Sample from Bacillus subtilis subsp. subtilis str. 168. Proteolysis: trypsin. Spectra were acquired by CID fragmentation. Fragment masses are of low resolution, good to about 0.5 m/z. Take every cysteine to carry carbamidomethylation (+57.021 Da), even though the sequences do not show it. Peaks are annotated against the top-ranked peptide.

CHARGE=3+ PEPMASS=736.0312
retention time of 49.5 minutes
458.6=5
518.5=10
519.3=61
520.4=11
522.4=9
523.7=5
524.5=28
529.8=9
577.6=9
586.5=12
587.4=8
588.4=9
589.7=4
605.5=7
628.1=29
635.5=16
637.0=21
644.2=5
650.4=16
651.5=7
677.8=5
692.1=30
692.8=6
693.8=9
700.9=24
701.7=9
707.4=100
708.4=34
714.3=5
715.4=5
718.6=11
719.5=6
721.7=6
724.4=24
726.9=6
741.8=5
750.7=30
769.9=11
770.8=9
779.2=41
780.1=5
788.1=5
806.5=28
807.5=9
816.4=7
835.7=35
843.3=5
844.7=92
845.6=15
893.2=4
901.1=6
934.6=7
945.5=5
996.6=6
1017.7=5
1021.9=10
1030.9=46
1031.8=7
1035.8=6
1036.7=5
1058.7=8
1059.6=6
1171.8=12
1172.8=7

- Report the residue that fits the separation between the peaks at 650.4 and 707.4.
  The observed gap, 57.0, agrees with the residue mass of glycine (G), 57.0.

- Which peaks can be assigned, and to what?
  519.3 [y4]; 650.4 [y5]; 707.4 [y6]; 806.5 [y7]; 934.6 [y8]; 518.5 [y9 2+]; 816.4 [b7]; 945.5 [b8]; 529.8 [b9 2+]; 1171.8 [b10]; 586.5 [b10 2+]; 637.0 [b11 2+]; 700.9 [b12 2+]; 750.7 [b13 2+]; 779.2 [b14 2+]; 844.7 [b15 2+]; 893.2 [b16 2+]; 1030.9 [b18 2+]; 628.1 [b11-H2O 2+]; 769.9 [b14-H2O 2+]; 835.7 [b15-H2O 2+]; 692.1 [b12-H2O 2+ or y18-H2O 3+]; 520.4 [y4 isotope]; 651.5 [y5 isotope]; 708.4 [y6 isotope]; 807.5 [y7 isotope]; 1172.8 [b10 isotope]

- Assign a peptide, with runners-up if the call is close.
  NTDEEARELLTQVGMPFQK, probability 99%

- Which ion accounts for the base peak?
  Peak m/z 707.4 -> y6: the last 6 residues (GMPFQK), charge 1+.